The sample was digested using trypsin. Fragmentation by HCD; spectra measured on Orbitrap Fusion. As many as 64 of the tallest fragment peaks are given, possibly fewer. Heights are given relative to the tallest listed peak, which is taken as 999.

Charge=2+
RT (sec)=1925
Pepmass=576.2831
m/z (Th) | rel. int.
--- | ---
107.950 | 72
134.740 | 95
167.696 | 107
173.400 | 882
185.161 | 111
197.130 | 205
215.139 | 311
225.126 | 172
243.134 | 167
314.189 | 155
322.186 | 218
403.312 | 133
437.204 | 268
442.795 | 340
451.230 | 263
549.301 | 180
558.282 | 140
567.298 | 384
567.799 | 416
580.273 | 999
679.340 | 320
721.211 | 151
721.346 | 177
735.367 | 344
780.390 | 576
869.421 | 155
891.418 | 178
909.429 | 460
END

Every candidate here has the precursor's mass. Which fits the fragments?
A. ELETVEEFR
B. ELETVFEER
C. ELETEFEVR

A - ELETVEEFR. Matched b and y ions by option: 7 for A, 5 for B and 4 for C.

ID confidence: 99%
Fragment annotation: y2 322.19, y3 451.23, y4 580.27, y5 679.34, y6 780.39, y7 909.43, b2 243.13, y7-H2O 891.42, b2-H2O 225.13, a2 215.14